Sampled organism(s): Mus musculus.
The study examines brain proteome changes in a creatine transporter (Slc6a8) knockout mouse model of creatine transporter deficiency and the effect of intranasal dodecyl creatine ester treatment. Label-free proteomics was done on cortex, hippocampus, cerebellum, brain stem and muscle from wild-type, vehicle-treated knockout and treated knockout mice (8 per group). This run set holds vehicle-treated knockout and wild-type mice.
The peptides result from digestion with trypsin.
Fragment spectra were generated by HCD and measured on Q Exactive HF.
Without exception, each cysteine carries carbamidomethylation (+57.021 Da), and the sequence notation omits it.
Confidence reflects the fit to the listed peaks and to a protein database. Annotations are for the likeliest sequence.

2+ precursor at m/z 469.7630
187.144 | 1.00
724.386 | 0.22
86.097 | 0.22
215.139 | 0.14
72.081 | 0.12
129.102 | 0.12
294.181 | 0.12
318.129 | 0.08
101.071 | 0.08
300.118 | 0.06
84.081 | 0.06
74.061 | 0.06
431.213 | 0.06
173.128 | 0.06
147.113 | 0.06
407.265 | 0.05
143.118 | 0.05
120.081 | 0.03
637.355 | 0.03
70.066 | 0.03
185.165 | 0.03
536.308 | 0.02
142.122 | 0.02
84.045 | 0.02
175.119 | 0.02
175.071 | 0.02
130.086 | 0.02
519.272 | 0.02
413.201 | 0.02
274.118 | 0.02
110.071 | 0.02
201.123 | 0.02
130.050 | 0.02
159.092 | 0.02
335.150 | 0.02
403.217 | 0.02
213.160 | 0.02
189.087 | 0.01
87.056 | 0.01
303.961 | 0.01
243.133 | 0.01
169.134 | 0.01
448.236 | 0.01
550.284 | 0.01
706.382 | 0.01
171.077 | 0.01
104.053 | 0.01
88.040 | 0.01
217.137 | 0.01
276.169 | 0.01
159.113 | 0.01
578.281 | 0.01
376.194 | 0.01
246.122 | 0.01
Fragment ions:
147.11  y1
294.18  y2
407.27  y3
536.31  y4
637.36  y5
724.39  y6
215.14  b2
403.22  b4
129.10  y1-H2O
130.09  y1-NH3
276.17  y2-H2O
706.38  y6-H2O
74.06  a1
187.14  a2
171.08  ST-H2O internal
173.13  LS-CO internal
189.09  ST internal
201.12  LS internal
243.13  EL internal
300.12  STE-H2O internal
318.13  STE internal
431.21  LSTE internal
84.05  immonium E-H2O
84.08  immonium K-NH3
86.10  immonium L/I
120.08  immonium F
First choice: TLSTELFK, probability 99%
Modifications: none
Formula: C43H71N9O14
Theoretical neutral mass: 937.5120 Da
Precursor error: -0.6 ppm
Cleavages seen: 6 of 7
Source protein: Myosin-8 (Myh8, P13542)
Protein positions: 1479-1486
Protein's organism: Mus musculus